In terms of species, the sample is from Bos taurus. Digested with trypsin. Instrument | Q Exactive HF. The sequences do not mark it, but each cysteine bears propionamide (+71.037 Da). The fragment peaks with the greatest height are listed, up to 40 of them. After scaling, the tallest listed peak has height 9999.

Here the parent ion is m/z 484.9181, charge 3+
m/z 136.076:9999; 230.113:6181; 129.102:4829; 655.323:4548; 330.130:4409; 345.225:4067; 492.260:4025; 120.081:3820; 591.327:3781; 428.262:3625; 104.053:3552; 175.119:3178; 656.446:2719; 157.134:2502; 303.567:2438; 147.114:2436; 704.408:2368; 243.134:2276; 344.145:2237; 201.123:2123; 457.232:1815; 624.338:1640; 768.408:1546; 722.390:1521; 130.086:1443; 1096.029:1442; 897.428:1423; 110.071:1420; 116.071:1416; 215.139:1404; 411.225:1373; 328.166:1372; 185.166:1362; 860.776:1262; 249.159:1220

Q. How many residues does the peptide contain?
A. Residues: 12.

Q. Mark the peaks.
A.
imm M: 104.053
imm Y: 136.076
y1: 175.119
y5^2: 328.166
b3: 330.130
internal-DDL: 344.145
y3: 345.225
y4-CH4SO: 428.262
internal-DDLL: 457.232
y4: 492.260
y5-CH4SO: 591.327
y5: 655.323
y6-CH4SO: 704.408
y6: 768.408

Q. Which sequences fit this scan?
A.
1. VDDLLELYM(+15.99)GIR 99%

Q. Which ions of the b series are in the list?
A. b3.

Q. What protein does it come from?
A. PDZ domain-containing protein GIPC2 (GIPC2, Q1JQD4), residues 250 to 261.